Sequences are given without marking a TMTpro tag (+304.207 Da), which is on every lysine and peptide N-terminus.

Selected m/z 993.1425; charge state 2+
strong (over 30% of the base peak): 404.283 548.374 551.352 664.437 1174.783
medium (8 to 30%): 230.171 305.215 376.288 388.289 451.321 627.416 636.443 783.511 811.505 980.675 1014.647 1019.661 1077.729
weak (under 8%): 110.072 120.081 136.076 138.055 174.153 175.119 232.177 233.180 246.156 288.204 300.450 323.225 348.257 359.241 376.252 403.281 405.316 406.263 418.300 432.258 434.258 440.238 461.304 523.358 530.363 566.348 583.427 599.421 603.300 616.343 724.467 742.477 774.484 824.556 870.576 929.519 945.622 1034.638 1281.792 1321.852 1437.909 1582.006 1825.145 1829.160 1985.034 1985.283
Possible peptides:
1. VFLFPPKPK: 75%
2. VFIFPPKPK: 25%
Assignments for the first candidate:
120.081	imm F
305.215	tag ion
376.288	a1
404.283	b1
451.321	y1
523.358	a2
530.363	y2-H2O
548.374	y2
551.352	b2
627.416	int PPK
636.443	a3
664.437	b3
724.467	int PPKP
774.484	int FPPK
783.511	a4
811.505	b4
980.675	y3
1077.729	y4
1174.783	y5
1321.852	y6
1437.909	b7
1582.006	y8
1985.283	parent

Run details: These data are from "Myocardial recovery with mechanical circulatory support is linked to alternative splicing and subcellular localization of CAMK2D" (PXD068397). Organism: Homo sapiens. Proteins were subjected to digestion with trypsin. Measured on Q Exactive HF-X. Charge deconvolution was applied to those fragments whose charge was readable.